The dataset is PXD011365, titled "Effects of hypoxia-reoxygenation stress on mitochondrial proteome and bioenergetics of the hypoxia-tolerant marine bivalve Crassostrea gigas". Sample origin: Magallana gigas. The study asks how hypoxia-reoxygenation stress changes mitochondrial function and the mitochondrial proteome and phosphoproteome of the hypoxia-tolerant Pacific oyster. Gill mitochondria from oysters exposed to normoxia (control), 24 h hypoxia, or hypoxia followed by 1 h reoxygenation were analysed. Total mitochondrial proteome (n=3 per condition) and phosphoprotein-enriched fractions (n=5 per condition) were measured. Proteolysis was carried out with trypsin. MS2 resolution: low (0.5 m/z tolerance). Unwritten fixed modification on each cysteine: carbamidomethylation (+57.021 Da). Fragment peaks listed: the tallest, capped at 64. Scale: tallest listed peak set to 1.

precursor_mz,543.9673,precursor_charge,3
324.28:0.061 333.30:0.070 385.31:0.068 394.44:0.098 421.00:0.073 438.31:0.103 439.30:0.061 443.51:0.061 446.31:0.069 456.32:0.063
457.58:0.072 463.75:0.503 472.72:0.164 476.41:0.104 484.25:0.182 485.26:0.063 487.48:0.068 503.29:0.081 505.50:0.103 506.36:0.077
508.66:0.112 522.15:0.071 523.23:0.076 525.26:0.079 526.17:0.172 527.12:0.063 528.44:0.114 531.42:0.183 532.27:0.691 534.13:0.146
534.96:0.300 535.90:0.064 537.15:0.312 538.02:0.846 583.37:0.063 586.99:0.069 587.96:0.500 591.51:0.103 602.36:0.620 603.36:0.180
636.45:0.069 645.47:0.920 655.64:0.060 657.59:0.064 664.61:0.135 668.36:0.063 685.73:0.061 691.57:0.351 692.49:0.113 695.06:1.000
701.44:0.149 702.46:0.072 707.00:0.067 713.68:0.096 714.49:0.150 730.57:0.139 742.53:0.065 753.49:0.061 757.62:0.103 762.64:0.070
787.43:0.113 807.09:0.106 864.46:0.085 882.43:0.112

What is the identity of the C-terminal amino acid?
The residue is lysine (K).

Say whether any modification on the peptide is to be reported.
None.

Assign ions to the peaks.
| m/z | ion |
|---|---|
| 324.28 | b3-17 |
| 394.44 | b7^2 |
| 438.31 | b4-18 |
| 456.32 | b4 |
| 463.75 | y12^3 |
| 472.72 | y8^2 |
| 505.50 | y4 |
| 537.15 | y9^2 |
| 587.96 | y10^2 |
| 602.36 | y5 |
| 603.36 | y5 M+1 |
| 645.47 | y11^2 |
| 668.36 | b6-18 |
| 695.06 | y12^2 |
| 730.57 | y6 |
| 787.43 | b7 |

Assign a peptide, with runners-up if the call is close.
QIVDTETLKPVCVK
Estimated confidence: very strong, 99%

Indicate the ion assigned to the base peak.
m/z 695.06: y12^2, the last 12 residues (VDTETLKPVCVK), charge 2+.

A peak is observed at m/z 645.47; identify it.
At m/z 645.47 the ion is y11^2, which denotes the last 11 residues (DTETLKPVCVK), charge 2+.